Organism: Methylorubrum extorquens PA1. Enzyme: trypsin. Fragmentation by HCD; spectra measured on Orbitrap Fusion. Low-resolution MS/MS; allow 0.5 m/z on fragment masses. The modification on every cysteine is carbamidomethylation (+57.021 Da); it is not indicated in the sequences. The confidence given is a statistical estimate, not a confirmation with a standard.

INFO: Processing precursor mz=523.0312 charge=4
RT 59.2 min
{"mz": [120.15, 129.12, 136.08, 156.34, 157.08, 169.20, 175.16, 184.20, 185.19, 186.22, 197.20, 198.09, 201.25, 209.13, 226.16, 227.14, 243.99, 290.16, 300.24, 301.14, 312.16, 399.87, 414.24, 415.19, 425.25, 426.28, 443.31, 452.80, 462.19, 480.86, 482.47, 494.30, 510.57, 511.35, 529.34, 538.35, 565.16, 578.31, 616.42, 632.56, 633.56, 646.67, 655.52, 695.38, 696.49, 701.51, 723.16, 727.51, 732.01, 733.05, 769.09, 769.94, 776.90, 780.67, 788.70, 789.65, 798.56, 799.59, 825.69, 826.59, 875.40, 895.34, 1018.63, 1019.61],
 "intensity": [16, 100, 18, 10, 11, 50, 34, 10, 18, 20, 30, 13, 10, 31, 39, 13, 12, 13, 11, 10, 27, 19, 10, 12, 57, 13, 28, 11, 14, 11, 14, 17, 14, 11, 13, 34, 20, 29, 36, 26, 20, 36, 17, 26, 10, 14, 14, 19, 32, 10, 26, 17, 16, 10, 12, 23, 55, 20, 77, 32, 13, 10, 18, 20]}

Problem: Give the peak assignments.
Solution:
- 825.69: y13(2+)
- 425.25: y3
- 798.56: y6
- 226.16: b2-H2O
- 646.67: b11(2+)
- 616.42: y15(3+)
- 175.16: y1
- 538.35: y4
- 578.31: y9(2+)
- 312.16: y2
- 769.09: y12(2+)
- 799.59: y6+i
- 399.87: y6(2+)
- 1018.63: y8
- 136.08: imm Y
- 120.15: imm F
- 701.51: y5
- 426.28: y3+i
- 157.08: y1-H2O or y2(2+)

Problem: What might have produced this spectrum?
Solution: DKPVIFAYHGYPYLIHR
Match confidence: 99%

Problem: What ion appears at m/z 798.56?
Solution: Identity of m/z 798.56: y6 - the last 6 residues (PYLIHR), charge 1+.

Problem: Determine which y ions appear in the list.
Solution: y1, y2, y3, y4, y5, y6, y8, y9, y12, y13 and y15.

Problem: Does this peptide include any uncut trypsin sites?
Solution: Count: 0.

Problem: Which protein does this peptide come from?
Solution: Probable phosphoketolase (KEC54_03115, A0AAX3WKR8), residues 696 to 712; the same sequence is also encoded elsewhere (other genes: 2).